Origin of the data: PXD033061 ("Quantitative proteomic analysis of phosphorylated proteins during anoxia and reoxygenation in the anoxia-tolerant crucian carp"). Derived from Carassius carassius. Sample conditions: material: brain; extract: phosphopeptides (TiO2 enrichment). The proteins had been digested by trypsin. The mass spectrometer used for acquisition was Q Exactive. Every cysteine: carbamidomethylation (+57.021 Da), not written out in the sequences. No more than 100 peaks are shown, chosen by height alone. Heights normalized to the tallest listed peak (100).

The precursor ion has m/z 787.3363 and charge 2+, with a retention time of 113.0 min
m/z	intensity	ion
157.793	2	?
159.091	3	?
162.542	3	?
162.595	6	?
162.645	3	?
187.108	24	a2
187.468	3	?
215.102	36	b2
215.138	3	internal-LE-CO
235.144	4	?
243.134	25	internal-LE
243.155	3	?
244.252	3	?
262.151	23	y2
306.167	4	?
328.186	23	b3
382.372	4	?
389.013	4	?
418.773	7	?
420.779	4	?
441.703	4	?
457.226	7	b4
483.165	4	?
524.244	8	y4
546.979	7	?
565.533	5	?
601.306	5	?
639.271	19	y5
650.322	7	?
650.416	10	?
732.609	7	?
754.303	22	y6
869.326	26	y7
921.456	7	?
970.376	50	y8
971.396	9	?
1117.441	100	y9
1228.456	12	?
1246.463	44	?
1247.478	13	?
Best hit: DVLEFTDDDFDSR
P(correct): 0.99
PTMs: none | Theoretical neutral mass: 1572.6580 Da | Precursor error: +0.0 ppm | Observed mass: 1572.658 Da | Specificity: one end was not made by the enzyme | Order not shown by the fragments: D1-V2, F10-D11, S12-R13